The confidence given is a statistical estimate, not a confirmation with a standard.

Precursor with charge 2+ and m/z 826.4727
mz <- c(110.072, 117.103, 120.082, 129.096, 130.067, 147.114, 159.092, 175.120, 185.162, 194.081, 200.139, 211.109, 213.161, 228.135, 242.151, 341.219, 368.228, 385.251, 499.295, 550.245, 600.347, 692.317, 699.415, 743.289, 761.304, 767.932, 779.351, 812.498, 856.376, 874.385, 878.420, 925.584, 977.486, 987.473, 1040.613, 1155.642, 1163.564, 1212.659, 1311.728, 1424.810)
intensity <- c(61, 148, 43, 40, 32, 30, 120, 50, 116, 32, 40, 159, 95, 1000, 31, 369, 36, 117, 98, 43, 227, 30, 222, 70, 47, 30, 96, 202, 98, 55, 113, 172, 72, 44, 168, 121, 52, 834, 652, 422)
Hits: {"VQIVGDDLLVTNPIR": "99%"}
PTMs: none
Formula: C73H126N20O23
Calculated monoisotopic mass: 1650.9305 Da
Explained intensity: 79%
Bond coverage: 12 of 14
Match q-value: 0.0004
Measured neutral mass: 1650.931 Da
Residues the ladder does not order: V1-Q2, P13-I14
Labelled peaks: {"y1": 175.120, "y3": 385.251, "y4": 499.295, "y5": 600.347, "y6": 699.415, "y7": 812.498, "y8": 925.584, "y9": 1040.613, "y10": 1155.642, "y11": 1212.659, "y12": 1311.728, "y13": 1424.810, "b2": 228.135, "b3": 341.219, "y3-NH3": 368.228, "y14-H2O 2+": 767.932, "b2-NH3": 211.109, "a2": 200.139, "internal IV": 213.161, "internal QI": 242.151}

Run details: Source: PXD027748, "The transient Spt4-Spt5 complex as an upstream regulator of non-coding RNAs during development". The biological source of the sample is Paramecium tetraurelia. Experimental condition: material: whole-cell extract; time: beginning of sexual cycle (meiosis); medium: WGP medium, then starved; extract: anti-FLAG immunoprecipitate. Protein digestion was performed with trypsin. These spectra were measured on Q Exactive.